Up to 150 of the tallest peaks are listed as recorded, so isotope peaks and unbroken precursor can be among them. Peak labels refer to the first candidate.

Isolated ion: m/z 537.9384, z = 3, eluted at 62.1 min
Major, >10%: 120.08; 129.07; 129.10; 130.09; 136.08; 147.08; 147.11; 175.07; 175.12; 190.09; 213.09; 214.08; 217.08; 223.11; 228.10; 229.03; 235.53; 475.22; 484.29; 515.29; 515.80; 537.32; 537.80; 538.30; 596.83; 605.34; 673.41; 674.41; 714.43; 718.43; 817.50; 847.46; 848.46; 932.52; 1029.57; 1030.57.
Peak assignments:
147.11  y1 +K
605.34  y4 +K(cam)C(cam)L
718.43  y5 +L
817.50  y6 +V
932.52  y7 +D
1029.57  y8 +P
515.29  y8(2+)
596.83  y9(2+) +Y
175.07  b2 +SS
129.10  y1-H2O
130.09  y1-NH3
214.08  b3-H2O
147.08  a2
213.09  int(PD)
475.22  int(YPDV)
136.08  Y immonium
515.80  y8(2+) iso1
1030.57  y8 iso1
Best candidate: SSGTSYPDVLK(cam)C(cam)LK
Estimated confidence: medium, 75%
Other contenders: none found
Precursor neutral mass: 1610.793 Da

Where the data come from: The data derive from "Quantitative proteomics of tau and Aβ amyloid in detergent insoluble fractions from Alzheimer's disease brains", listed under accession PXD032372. Species: Homo sapiens. The sample: material: frontal cortex; clinical group: Alzheimer's disease. The enzyme used for digestion was trypsin. The mass spectrometer used was Orbitrap Eclipse, with HCD as the fragmentation method.